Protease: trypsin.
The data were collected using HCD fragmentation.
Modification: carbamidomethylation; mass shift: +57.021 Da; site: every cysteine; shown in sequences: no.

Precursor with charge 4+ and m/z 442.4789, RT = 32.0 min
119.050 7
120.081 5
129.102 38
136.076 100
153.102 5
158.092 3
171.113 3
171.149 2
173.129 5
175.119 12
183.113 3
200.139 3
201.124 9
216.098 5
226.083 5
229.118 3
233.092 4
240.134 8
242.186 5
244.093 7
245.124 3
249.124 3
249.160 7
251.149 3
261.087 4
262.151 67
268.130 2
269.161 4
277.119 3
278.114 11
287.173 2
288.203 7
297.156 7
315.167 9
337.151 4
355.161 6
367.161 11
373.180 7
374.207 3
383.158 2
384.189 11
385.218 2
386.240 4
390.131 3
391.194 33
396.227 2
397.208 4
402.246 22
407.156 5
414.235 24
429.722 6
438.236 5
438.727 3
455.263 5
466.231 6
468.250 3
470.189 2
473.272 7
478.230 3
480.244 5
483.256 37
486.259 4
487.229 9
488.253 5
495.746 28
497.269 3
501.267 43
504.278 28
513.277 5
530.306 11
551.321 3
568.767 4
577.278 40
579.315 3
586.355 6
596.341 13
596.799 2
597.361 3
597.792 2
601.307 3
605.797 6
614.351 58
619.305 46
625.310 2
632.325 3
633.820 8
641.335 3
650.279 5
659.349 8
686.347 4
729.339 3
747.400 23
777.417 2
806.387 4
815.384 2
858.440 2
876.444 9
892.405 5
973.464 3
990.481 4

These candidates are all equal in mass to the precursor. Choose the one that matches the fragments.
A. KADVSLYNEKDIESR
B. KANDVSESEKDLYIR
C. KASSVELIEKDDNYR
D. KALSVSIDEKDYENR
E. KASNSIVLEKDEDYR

Pick A, KADVSLYNEKDIESR. b and y ions matched in the spectrum: 19 for A, 3 for B, 5 for C, 3 for D and 4 for E.

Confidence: almost certain
Interpreted peaks: 136.076 is Imm-Y; 158.092 is y1-NH3+; 173.129 is SL-CO internal; 175.119 is y1+; 183.113 is b2-NH3+; 200.139 is b2+; 201.124 is SL internal; 216.098 is NE-CO internal; 226.083 is NE-H2O internal; 229.118 is DI internal; 244.093 is NE internal; 245.124 is y2-NH3+; 262.151 is y2+; 278.114 is YN internal; 287.173 is a3+; 297.156 is b3-H2O+; 315.167 is b3+; 373.180 is y3-H2O+; 374.207 is y6++; 386.240 is a4+; 391.194 is y3+; 396.227 is b4-H2O+; 397.208 is b4-NH3+; 407.156 is YNE internal; 414.235 is b4+; 429.722 is y7-H2O++; 438.727 is y7++; 473.272 is a5+; 478.230 is SLYN internal; 483.256 is b5-H2O+; 486.259 is EKDI internal; 487.229 is y8-NH3++; 495.746 is y8++; 501.267 is b5+; 504.278 is y4+; 568.767 is y9-NH3++; 577.278 is y9++; 586.355 is a6+; 596.341 is b6-H2O+; 614.351 is b6+; 619.305 is y5+; 625.310 is y10-NH3++; 633.820 is y10++; 747.400 is y6+; 777.417 is b7+; 858.440 is y7-H2O+; 876.444 is y7+; 973.464 is y8-NH3+; 990.481 is y8+